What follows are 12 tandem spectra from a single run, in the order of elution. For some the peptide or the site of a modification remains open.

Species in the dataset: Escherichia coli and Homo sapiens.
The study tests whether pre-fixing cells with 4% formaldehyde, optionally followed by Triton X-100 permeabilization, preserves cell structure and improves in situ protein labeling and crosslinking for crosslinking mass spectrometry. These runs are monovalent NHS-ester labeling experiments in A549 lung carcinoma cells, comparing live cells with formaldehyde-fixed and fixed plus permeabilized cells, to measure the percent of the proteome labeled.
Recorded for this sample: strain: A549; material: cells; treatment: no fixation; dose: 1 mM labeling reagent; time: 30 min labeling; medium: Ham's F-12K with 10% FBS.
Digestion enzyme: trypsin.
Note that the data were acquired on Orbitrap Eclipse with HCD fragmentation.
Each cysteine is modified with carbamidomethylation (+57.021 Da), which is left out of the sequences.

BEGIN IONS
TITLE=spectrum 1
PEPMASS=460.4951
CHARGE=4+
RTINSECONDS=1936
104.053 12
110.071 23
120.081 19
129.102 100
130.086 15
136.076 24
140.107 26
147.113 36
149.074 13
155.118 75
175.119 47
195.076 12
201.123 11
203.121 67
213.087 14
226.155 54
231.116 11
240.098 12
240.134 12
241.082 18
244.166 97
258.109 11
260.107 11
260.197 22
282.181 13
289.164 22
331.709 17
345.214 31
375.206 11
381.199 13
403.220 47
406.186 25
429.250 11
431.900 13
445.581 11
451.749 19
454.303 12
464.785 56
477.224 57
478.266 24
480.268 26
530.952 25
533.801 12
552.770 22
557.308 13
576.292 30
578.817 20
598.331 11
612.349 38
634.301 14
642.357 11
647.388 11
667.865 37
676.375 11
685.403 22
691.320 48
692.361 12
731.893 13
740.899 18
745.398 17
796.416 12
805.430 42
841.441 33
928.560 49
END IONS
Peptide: VMQEQGTHPK[+56.0262]FQKPK - 0.75; VMQEQGTHPKFQK[+56.0262]PK - 0.15
Same sequence; the site is what is uncertain.
Protein match: Myosin-9 (MYH9, P35579)
Observed mass: 1837.951 Da
Assigned peaks, assuming the first: Imm-M = 104.053; Imm-H = 110.071; Imm-F = 120.081; y1-H2O = 129.102; y1-NH3 = 130.086; y1 = 147.113; a2 = 203.121; y2-H2O = 226.155; b2 = 231.116; y2 = 244.166; PK[+56.0262]F internal = 429.250; y7++ = 464.785; PK[+56.0262]FQ internal = 557.308; y10++ = 612.349; y5 = 647.388; y11-NH3++ = 667.865; y11++ = 676.375; PK[+56.0262]FQK internal = 685.403; y12-H2O++ = 731.893; y12++ = 740.899; y13-NH3++ = 796.416; y7 = 928.560

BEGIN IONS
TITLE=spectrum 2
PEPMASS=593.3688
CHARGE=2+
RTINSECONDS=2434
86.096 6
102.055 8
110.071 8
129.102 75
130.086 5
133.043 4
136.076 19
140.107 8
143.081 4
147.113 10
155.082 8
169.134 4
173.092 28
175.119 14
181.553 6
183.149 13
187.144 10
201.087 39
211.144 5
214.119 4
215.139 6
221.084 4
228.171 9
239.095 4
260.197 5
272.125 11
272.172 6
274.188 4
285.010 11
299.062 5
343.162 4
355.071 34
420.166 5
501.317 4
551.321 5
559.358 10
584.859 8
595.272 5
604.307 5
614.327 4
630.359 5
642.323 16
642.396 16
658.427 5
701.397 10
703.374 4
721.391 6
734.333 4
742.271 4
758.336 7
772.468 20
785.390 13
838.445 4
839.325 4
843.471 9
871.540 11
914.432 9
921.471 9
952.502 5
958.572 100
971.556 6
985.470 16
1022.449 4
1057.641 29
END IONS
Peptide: KVSVNVK[+56.0262]TVR - 0.90
Bonds covered: 8 of 9
Protein match: Caveolae-associated protein 1 (CAVIN1, Q6NZI2)
Observed mass: 1184.723 Da
Order not fixed by the main ion series: K7-T8
Assigned peaks: y1 = 175.119; b2-NH3 = 211.144; b2 = 228.171; y2 = 274.188; y4 = 559.358; parent-NH3++ = 584.859; y5 = 658.427; y6 = 772.468; y7 = 871.540; y8 = 958.572; y9 = 1057.641

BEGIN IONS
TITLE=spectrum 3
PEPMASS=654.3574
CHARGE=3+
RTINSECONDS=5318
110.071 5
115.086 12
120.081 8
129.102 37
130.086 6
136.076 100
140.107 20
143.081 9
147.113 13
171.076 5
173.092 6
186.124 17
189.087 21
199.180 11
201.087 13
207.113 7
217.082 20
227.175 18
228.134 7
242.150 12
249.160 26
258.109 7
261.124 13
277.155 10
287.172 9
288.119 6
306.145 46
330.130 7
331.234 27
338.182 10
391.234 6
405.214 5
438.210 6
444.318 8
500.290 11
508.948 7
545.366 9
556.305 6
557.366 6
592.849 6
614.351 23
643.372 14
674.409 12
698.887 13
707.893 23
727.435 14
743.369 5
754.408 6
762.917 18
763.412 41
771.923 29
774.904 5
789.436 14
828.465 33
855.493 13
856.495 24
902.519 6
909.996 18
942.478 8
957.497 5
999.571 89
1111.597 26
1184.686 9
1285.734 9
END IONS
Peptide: AAYLQETGKPLDETLK[+56.0262]K - 0.90
Bonds covered: 14 of 16
Protein match: Annexin A1 (ANXA1, P04083)
Observed mass: 1960.050 Da
Order not fixed by the main ion series: G8-K9
Assigned peaks: a2 = 115.086; y1-H2O = 129.102; y1-NH3 = 130.086; Imm-Y = 136.076; b2 = 143.081; y1 = 147.113; GK internal = 186.124; LQ internal = 242.150; YL-CO internal = 249.160; QE internal = 258.109; YL internal = 277.155; TGK internal = 287.172; ETG internal = 288.119; b3 = 306.145; y2 = 331.234; YLQ internal = 405.214; y3 = 444.318; y8++ = 500.290; y4 = 545.366; y10++ = 592.849; y11++ = 643.372; y5 = 674.409; y12-H2O++ = 698.887; y12++ = 707.893; y13-H2O++ = 762.917; y13-NH3++ = 763.412; y13++ = 771.923; y6 = 789.436; y14++ = 828.465; y7 = 902.519; y15++ = 909.996; y8 = 999.571; y10 = 1184.686; y11 = 1285.734

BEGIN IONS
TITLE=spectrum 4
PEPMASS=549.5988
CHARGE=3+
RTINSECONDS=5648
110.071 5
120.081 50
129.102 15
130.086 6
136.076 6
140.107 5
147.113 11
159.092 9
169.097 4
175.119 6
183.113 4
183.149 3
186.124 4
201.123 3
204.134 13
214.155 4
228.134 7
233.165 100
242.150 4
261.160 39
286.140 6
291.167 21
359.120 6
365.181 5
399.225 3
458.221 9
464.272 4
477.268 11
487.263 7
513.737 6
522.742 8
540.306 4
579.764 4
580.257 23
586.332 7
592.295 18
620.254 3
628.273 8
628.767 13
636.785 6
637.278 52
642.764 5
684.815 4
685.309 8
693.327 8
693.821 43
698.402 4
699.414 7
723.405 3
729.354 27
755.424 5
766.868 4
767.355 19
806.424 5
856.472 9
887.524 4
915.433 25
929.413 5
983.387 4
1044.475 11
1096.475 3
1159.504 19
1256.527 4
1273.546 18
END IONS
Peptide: IFINN[+0.9840]EWHDSVSGK - 0.95
Bonds covered: 12 of 13
Protein match: Aldehyde dehydrogenase 1A1 (ALDH1A1, P00352)
Observed mass: 1645.775 Da
Order not fixed by the main ion series: S10-V11
Assigned peaks: Imm-H = 110.071; Imm-F = 120.081; y1-H2O = 129.102; y1-NH3 = 130.086; y1 = 147.113; Imm-W = 159.092; y2-H2O = 186.124; y2 = 204.134; IN internal = 228.134; a2 = 233.165; b2 = 261.160; y3 = 291.167; NN[+0.9840]E internal = 359.120; y7++ = 365.181; y8++ = 458.221; y5 = 477.268; y9-H2O++ = 513.737; y9++ = 522.742; y10++ = 580.257; y6 = 592.295; y11-H2O++ = 628.273; y11-NH3++ = 628.767; y11++ = 637.278; y12-H2O++ = 684.815; y12-NH3++ = 685.309; y12++ = 693.821; y7 = 729.354; y13++ = 767.355; y8 = 915.433; y9 = 1044.475; y10 = 1159.504; y11-NH3 = 1256.527; y11 = 1273.546

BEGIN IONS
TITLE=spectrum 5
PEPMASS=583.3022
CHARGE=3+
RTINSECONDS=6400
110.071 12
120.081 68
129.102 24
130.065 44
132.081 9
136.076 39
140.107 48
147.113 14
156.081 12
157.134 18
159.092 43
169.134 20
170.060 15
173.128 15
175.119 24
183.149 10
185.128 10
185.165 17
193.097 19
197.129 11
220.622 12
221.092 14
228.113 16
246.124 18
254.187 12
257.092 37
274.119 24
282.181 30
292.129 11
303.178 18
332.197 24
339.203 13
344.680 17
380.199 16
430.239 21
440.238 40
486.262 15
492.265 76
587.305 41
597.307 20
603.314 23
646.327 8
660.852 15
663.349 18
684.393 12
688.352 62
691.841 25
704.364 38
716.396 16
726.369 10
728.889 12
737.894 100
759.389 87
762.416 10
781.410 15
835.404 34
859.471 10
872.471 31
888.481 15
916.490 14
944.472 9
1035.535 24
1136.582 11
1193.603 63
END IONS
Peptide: WSPK[+56.0262]GTYLATFHQR - 0.90
Bonds covered: 12 of 13
Protein match: Eukaryotic translation initiation factor 3 subunit B (EIF3B, P55884)
Observed mass: 1746.885 Da
Order not fixed by the main ion series: P3-K4
Assigned peaks: Imm-H = 110.071; Imm-F = 120.081; Imm-Y = 136.076; LA-CO internal = 157.134; Imm-W = 159.092; y1 = 175.119; LA internal = 185.128; y3++ = 220.622; a2 = 246.124; PK[+56.0262]-CO internal = 254.187; b2 = 274.119; PK[+56.0262] internal = 282.181; y2 = 303.178; PK[+56.0262]G internal = 339.203; y5++ = 344.680; y6++ = 380.199; y3 = 440.238; y12+++ = 492.265; y4 = 587.305; y10++ = 597.307; PK[+56.0262]GTY internal = 603.314; b11-NH3++ = 646.327; y5 = 688.352; PK[+56.0262]GTYL internal = 716.396; y12-H2O++ = 728.889; y12++ = 737.894; y6 = 759.389; y13++ = 781.410; y7 = 872.471; y8 = 1035.535; y9 = 1136.582; y10 = 1193.603

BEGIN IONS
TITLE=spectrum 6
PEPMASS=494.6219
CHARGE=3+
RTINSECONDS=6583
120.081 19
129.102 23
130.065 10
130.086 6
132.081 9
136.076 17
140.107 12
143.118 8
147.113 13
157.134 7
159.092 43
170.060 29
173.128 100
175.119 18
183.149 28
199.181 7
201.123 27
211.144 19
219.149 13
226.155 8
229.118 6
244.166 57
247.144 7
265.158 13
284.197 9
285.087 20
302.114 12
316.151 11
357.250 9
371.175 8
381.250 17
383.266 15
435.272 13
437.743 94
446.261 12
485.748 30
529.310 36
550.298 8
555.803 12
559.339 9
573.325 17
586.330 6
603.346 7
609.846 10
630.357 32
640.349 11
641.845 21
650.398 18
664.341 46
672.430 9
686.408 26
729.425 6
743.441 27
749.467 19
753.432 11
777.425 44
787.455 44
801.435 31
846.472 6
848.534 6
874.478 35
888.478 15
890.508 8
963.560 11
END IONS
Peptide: K[+56.0262]VVPCLVTPVTGR - 0.35
Observed mass: 1480.844 Da
Assigned peaks: a1 = 157.134; y1 = 175.119; y5++ = 265.158; b2 = 284.197; b3 = 383.266; y5 = 529.310; y10++ = 550.298; y6 = 630.357; b5 = 640.349; y7 = 729.425; b6 = 753.432

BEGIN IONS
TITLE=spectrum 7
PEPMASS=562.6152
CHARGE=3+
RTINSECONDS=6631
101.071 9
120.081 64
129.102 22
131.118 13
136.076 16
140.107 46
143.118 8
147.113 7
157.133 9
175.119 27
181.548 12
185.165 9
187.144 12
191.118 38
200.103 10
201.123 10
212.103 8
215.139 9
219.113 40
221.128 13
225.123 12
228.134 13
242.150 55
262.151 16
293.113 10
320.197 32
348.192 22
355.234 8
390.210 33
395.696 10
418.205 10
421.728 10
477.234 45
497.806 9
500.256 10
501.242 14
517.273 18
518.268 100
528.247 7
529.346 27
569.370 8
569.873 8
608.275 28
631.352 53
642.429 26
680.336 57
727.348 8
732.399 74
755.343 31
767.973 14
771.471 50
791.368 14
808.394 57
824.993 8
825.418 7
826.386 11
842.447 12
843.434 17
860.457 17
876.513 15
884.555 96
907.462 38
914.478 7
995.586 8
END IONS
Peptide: K[+56.0262]YEMFAQTLQQSR - 0.85
Bonds covered: 11 of 12
Protein match: Transitional endoplasmic reticulum ATPase (VCP, P55072)
Observed mass: 1684.824 Da
Order not fixed by the main ion series: K1-Y2
Assigned peaks: Imm-Q = 101.071; Imm-F = 120.081; Imm-Y = 136.076; a1 = 157.133; y1 = 175.119; TL-CO internal = 187.144; FA-CO internal = 191.118; AQ internal = 200.103; TL internal = 215.139; FA internal = 219.113; LQ internal = 242.150; y2 = 262.151; YE internal = 293.113; a2 = 320.197; b2 = 348.192; y3 = 390.210; y7-H2O++ = 421.728; b3 = 477.234; y4-H2O = 500.256; y4-NH3 = 501.242; y4 = 518.268; b8++ = 528.247; b4 = 608.275; y5 = 631.352; a5 = 727.348; y6 = 732.399; b5 = 755.343; b6 = 826.386; y7-H2O = 842.447; y7-NH3 = 843.434; y7 = 860.457; y8-NH3 = 914.478

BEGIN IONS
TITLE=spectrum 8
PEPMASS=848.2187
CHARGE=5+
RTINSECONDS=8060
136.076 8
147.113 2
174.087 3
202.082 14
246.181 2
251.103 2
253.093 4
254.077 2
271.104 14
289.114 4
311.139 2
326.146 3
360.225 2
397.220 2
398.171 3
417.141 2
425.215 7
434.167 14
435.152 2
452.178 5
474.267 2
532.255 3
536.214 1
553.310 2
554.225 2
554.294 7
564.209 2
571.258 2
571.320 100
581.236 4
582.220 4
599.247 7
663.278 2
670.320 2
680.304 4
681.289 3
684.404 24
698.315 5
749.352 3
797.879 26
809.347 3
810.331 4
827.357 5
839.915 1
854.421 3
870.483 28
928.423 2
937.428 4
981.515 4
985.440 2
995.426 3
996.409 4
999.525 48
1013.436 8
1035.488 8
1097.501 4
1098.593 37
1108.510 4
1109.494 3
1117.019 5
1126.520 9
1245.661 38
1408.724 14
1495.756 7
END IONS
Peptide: TDM[+15.9949]AGPK[+56.0262]ATKSPEEGAETPVYLALLPPDAEGPHGQFVSEK - 0.20; TDM[+15.9949]AGPKATK[+56.0262]SPEEGAETPVYLALLPPDAEGPHGQFVSEK - 0.10
Same sequence; the site is what is uncertain.
Observed mass: 4236.057 Da
Assigned peaks, assuming the first: Imm-Y = 136.076; y1 = 147.113; b4-H2O = 417.141; b4 = 435.152; y15+++ = 532.255; y14++ = 749.352; y15++ = 797.879; b8-NH3 = 827.357; y16++ = 854.421; b18++ = 937.428; b20++ = 1035.488; b21-NH3++ = 1108.510; b21++ = 1117.019

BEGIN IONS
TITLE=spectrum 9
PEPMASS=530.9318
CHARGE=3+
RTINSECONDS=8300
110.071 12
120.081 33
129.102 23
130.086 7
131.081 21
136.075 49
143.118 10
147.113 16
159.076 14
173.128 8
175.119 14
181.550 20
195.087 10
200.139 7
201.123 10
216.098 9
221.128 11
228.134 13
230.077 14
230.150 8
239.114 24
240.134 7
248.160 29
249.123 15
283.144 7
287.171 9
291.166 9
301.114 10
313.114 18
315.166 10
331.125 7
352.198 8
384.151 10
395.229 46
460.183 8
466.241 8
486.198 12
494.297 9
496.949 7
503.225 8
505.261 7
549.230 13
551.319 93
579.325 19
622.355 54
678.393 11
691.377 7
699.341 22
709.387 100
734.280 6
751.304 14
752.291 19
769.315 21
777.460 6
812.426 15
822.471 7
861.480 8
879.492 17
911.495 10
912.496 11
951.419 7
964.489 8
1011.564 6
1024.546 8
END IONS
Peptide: AN[+0.9840]NTFYGLSAGVFTK - 0.70; ANN[+0.9840]TFYGLSAGVFTK - 0.30
Same sequence; the site is what is uncertain.
Protein match: Aldehyde dehydrogenase 1A1 (ALDH1A1, P00352)
Observed mass: 1589.774 Da
Assigned peaks, assuming the first: Imm-F = 120.081; y1-H2O = 129.102; y1-NH3 = 130.086; Imm-Y = 136.075; y1 = 147.113; a2 = 159.076; LS-CO internal = 173.128; LS internal = 201.123; NT internal = 216.098; TF-CO internal = 221.128; AGV internal = 228.134; N[+0.9840]N internal = 230.077; y2-H2O = 230.150; y2 = 248.160; TF internal = 249.123; b3 = 301.114; N[+0.9840]NT-H2O internal = 313.114; SAGV internal = 315.166; N[+0.9840]NT internal = 331.125; b4-H2O = 384.151; y3 = 395.229; y4 = 494.297; b5 = 549.230; y5 = 551.319; y6 = 622.355; y7-H2O = 691.377; y7 = 709.387; b7-H2O = 751.304; b7-NH3 = 752.291; b7 = 769.315; y8 = 822.471; y9-H2O = 861.480; y9 = 879.492; b9-H2O = 951.419; y10-H2O = 1024.546

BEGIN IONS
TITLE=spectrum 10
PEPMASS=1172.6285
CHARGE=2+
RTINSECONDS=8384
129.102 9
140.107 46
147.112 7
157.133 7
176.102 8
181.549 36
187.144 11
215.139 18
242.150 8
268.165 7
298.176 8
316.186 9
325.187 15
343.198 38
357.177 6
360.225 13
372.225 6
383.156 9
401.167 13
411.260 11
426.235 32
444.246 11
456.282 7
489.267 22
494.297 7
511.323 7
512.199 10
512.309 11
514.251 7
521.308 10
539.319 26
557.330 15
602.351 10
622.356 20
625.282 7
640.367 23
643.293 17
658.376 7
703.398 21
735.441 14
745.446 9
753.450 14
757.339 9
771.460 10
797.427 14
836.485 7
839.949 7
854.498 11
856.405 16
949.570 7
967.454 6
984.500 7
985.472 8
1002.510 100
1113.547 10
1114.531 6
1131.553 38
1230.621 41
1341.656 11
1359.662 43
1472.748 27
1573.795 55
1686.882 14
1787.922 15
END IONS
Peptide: TLTGK[+56.0262]TITLEVEPSDTIENVK - 0.90
Bonds covered: 15 of 20
Observed mass: 2343.242 Da
Order not fixed by the main ion series: T1-L2, G4-K5, P13-D15, N19-V20
Assigned peaks: y1-H2O = 129.102; y1 = 147.112; a2 = 187.144; b2 = 215.139; GK[+56.0262] internal = 242.150; b3-H2O = 298.176; b3 = 316.186; y3-NH3 = 343.198; IEN internal = 357.177; y3 = 360.225; PSDT internal = 401.167; TGK[+56.0262]T internal = 444.246; LTGK[+56.0262] internal = 456.282; y4 = 489.267; PSDTI internal = 514.251; b5-H2O = 539.319; b5 = 557.330; y5 = 602.351; b6-H2O = 640.367; PSDTIE internal = 643.293; b6 = 658.376; y6 = 703.398; b7-H2O = 753.450; b7 = 771.460; b8-H2O = 854.498; y9-H2O = 984.500; y9 = 1002.510; y10-H2O = 1113.547; y10-NH3 = 1114.531; y10 = 1131.553; y11 = 1230.621; y12-H2O = 1341.656; y12 = 1359.662; y13 = 1472.748; y14 = 1573.795; y15 = 1686.882; y16 = 1787.922

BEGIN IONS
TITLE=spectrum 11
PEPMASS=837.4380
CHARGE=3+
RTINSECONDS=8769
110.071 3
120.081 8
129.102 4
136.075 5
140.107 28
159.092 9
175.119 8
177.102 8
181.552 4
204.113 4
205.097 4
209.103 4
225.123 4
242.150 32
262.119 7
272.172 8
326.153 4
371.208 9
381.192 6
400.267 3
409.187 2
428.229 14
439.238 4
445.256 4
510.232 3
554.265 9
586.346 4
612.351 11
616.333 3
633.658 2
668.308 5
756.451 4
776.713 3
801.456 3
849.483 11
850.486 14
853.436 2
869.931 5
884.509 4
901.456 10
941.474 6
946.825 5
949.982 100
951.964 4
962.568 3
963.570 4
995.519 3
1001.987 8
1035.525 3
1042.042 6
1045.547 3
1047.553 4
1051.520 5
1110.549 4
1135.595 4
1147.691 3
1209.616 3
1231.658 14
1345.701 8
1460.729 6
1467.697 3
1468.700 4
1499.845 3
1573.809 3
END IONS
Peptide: GK[+56.0262]WK[+56.0262]PPMIDNPSYQGIWKPR - 0.90
Bonds covered: 14 of 19
Protein match: Calnexin (CANX, P27824)
Observed mass: 2509.292 Da
Order not fixed by the main ion series: G1-K2, P6-M7, P11-Y13, G15-I16
Assigned peaks: Imm-Y = 136.075; Imm-W = 159.092; y1 = 175.119; b2-NH3 = 225.123; b2 = 242.150; y2 = 272.172; PPM internal = 326.153; K[+56.0262]W internal = 371.208; y3 = 400.267; b3 = 428.229; PPMI internal = 439.238; PPMID internal = 554.265; y4 = 586.346; b4 = 612.351; y10++ = 616.333; PPMIDN internal = 668.308; y6 = 756.451; y7 = 884.509; y15++ = 901.456; y16-NH3++ = 941.474; y16++ = 949.982; y17++ = 1042.042; y10 = 1231.658; y11 = 1345.701; y12 = 1460.729; y13 = 1573.809

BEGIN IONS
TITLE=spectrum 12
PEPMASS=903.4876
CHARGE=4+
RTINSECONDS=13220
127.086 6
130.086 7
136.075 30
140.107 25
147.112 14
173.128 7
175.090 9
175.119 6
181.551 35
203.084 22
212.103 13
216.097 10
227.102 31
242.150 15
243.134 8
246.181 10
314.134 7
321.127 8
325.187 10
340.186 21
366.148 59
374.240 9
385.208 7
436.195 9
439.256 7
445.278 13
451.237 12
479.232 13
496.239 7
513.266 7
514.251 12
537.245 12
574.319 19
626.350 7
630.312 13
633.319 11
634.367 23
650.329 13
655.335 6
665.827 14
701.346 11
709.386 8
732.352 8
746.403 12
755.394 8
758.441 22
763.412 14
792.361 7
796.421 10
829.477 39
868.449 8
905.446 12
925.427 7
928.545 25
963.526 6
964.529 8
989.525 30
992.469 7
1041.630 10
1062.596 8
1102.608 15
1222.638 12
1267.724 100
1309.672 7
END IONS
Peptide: AMYLPDTLSPADQLK[+56.0262]STLQTLPEIVAK[+56.0262]EAQVK - 0.85
Bonds covered: 16 of 31
Protein match: Mitochondrial proton/calcium exchanger protein (LETM1, O95202)
Observed mass: 3609.921 Da
Order not fixed by the main ion series: A1-M2, P5-T7, P10-L21, P22-E23
Assigned peaks: y1-NH3 = 130.086; Imm-Y = 136.075; y1 = 147.112; a2 = 175.090; b2 = 203.084; PE internal = 227.102; QL internal = 242.150; EI internal = 243.134; y2 = 246.181; PDT internal = 314.134; LPE internal = 340.186; b3 = 366.148; y3 = 374.240; AK[+56.0262]E internal = 385.208; PEIV internal = 439.256; y4 = 445.278; a4 = 451.237; b4 = 479.232; K[+56.0262]EAQ internal = 513.266; PDTLS internal = 514.251; y5 = 574.319; y11++ = 634.367; PADQLK[+56.0262] internal = 709.386; y6 = 758.441; b7 = 792.361; y7 = 829.477; b8 = 905.446; y8 = 928.545; b9 = 992.469; y9 = 1041.630; y11 = 1267.724